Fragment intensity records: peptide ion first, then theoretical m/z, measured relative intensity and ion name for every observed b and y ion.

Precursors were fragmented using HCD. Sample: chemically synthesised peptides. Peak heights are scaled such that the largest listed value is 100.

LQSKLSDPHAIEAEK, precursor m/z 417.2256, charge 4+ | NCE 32
147.113 51 y1+
242.150 13 b2+
276.155 12 y2+
347.193 19 y3+
399.211 65 y7++
447.738 100 y8++
476.235 14 y4+
503.769 4 b9++
505.251 5 y9++
539.288 5 b10++
548.767 5 y10++
589.319 17 y5+
605.309 12 y11++
660.351 63 b12++
660.356 63 y6+
797.415 15 y7+
894.468 8 y8+

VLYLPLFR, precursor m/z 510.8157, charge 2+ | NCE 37
175.119 23 y1+
213.160 38 b2+
266.666 9 y4++
322.187 9 y2+
376.223 13 b3+
532.324 85 y4+
645.408 40 y5+
808.472 100 y6+
921.556 19 y7+

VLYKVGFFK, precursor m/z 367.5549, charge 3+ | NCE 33
147.113 37 y1+
213.160 7 b2+
221.128 2 y3++
294.181 57 y2+
363.221 11 y6++
441.250 15 y3+
444.753 9 y7++
498.271 67 y4+
501.295 2 y8++
504.318 4 b4+
597.340 100 y5+
725.434 69 y6+
888.498 22 y7+

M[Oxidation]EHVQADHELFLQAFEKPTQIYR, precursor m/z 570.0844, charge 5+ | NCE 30
175.119 6 y1+
277.085 2 b2+
338.182 8 y2+
365.150 2 b9+++
389.216 6 y6++
394.549 5 y9+++
402.845 3 b10+++
414.144 3 b3+
451.266 10 y3+
453.264 21 y7++
482.701 10 b8++
513.213 3 b4+
517.785 10 y8++
547.222 70 b9++
579.325 4 y4+
591.319 36 y9++
603.764 100 b10++
626.838 63 y10++
628.340 3 y15+++
677.298 92 b11++
680.373 6 y5+
690.867 10 y11++
733.840 19 b12++
777.425 72 y6+
797.870 9 b13++
827.335 3 b7+
905.520 8 y7+
1034.563 5 y8+

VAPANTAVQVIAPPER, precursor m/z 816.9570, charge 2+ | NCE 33
171.113 4 b2+
175.119 10 y1+
268.166 5 b3+
304.162 1 y2+
339.203 2 b4+
401.214 5 y3+
453.246 2 b5+
498.267 100 y4+
554.293 17 b6+
569.304 45 y5+
625.330 5 b7+
682.388 38 y6+
683.378 8 y13++
724.399 3 b8+
731.904 13 y14++
767.423 2 y15++
781.457 31 y7+
852.457 5 b9+
909.515 49 y8+
951.526 3 b10+
1008.584 42 y9+
1064.610 1 b11+
1079.621 29 y10+
1135.647 1 b12+
1180.668 16 y11+
1294.711 17 y12+
1365.749 8 y13+
1462.801 6 y14+

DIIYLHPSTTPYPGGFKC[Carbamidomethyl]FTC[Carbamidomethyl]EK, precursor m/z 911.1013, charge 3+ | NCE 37
147.113 48 y1+
229.118 92 b2+
342.202 72 b3+
436.186 42 y3+
505.266 35 b4+
618.350 24 b5+
665.800 79 y11++
684.302 26 y5+
755.409 40 b6+
844.333 51 y6+
972.428 30 y7+
1119.496 27 y8+
1233.539 30 y10+
1330.592 100 y11+
1401.705 31 b12+

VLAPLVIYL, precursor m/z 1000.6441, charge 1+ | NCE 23
284.197 2 b3+
295.165 2 y2+
381.250 9 b4+
494.334 34 b5+
507.318 2 y4+
593.402 100 b6+
706.486 93 b7+
717.455 70 y6+
788.492 18 y7+
869.549 46 b8+

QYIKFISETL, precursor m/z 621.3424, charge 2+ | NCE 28
132.102 37 y1+
233.150 100 y2+
292.129 18 b2+
362.192 3 y3+
405.213 10 b3+
440.750 1 b7++
449.224 7 y4+
505.271 3 b8++
555.795 8 b9++
562.308 3 y5+
680.377 6 b5+
709.377 4 y6+
793.461 13 b6+
837.472 19 y7+
880.493 4 b7+
950.556 23 y8+
1009.535 13 b8+
1110.583 7 b9+
1113.619 4 y9+

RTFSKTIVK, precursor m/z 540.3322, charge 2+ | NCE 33
147.113 100 y1+
246.181 67 y2+
359.265 13 y3+
361.203 18 b6++
405.224 8 b3+
417.745 30 b7++
460.313 6 y4+
467.279 24 b8++
492.257 18 b4+
620.352 52 b5+
721.399 39 b6+
834.483 63 b7+
923.556 10 y8+
933.552 57 b8+

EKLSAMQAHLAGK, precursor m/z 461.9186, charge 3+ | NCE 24
147.113 43 y1+
258.145 24 b2+
275.171 9 y3+
371.229 18 b3+
388.255 21 y4+
428.229 15 y8++
463.747 38 y9++
507.263 100 y10++
563.805 99 y11++
596.352 27 y6+
619.322 19 b12++
627.853 10 y12++
724.410 18 y7+